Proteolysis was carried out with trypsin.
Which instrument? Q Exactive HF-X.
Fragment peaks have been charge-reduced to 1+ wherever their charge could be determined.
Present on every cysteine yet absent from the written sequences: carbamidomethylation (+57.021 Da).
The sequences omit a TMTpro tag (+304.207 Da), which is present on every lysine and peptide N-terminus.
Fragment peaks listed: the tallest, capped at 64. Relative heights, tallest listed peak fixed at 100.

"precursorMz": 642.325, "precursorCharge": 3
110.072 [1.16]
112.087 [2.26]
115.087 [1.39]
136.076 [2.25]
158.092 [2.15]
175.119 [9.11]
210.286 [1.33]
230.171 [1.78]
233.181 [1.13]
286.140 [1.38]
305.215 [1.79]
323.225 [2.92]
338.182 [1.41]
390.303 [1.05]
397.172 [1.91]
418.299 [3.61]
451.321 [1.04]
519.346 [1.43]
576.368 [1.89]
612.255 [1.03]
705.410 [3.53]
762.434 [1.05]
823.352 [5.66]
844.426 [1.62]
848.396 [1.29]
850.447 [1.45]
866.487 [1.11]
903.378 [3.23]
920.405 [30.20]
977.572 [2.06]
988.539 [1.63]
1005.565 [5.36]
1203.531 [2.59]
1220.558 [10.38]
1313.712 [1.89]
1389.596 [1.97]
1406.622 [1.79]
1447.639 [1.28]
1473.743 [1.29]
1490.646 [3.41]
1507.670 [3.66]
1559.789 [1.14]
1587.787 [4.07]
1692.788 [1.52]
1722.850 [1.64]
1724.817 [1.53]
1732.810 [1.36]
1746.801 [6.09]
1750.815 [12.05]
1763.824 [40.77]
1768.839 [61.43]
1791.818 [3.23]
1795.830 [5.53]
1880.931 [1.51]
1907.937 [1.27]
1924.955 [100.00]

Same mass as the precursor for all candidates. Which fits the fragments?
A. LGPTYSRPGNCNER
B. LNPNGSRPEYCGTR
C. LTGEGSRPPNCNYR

Which one? C, LTGEGSRPPNCNYR. The b and y ion matches total 4 for A, 4 for B and 17 for C.

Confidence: 99%
Ions assigned: 112.087 -> immonium R-NH3; 136.076 -> immonium Y; 158.092 -> y1-NH3+; 175.119 -> y1+; 305.215 -> tag ion; 338.182 -> y2+; 390.303 -> a1+; 418.299 -> b1+; 519.346 -> b2+; 576.368 -> b3+; 612.255 -> y4+; 705.410 -> b4+; 762.434 -> b5+; 823.352 -> y6+; 903.378 -> y7-NH3+; 920.405 -> y7+; 977.572 -> a7+; 988.539 -> b7-NH3+; 1005.565 -> b7+; 1203.531 -> y10-NH3+; 1220.558 -> y10+; 1313.712 -> b10+; 1389.596 -> y12-NH3+; 1406.622 -> y12+; 1473.743 -> b11+; 1490.646 -> y13-NH3+; 1507.670 -> y13+; 1559.789 -> a12+; 1587.787 -> b12+; 1924.955 -> precursor+